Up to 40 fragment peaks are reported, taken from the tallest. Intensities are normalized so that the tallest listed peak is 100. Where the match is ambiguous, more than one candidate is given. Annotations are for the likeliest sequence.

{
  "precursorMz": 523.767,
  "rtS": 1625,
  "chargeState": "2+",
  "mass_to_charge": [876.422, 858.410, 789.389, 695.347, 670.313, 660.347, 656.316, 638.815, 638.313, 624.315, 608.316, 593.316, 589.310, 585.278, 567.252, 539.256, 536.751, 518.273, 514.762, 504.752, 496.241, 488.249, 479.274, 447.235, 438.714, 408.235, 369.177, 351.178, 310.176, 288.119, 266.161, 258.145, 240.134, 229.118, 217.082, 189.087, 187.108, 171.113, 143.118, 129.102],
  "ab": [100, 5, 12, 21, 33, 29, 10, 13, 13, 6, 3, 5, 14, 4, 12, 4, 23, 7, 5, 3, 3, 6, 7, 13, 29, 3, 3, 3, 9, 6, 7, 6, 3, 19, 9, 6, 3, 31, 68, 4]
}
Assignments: y2 310.176, y3 447.235, y4 518.273, y5 589.310, y6 660.347, y7 789.389, y8 876.422, y8(2+) 438.714, y9(2+) 488.249, b2 171.113, b3 258.145, y8-H2O 858.410, b3-H2O 240.134, a2 143.118, precursor-H2O(2+) 514.762, int VS 187.108, int SE-CO 189.087, int SE 217.082, int HK 266.161, int SEA 288.119, int AAAH 351.178, int AAHK 408.235
Potential peptides:
1. AVSEAAAHKY (prob. 99%)
Molecular formula: C46H71N13O15
Species: Homo sapiens
Observed mass: 1045.519 Da
Stretches of unproven order: K9-Y10

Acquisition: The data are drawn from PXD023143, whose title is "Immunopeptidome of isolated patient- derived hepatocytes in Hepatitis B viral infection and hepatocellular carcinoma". The sample comes from Homo sapiens. The sample: extract: HLA-I bound peptides (immunoprecipitation). No protease was added before measurement. Spectra were acquired by HCD fragmentation; the instrument was Orbitrap Fusion Lumos.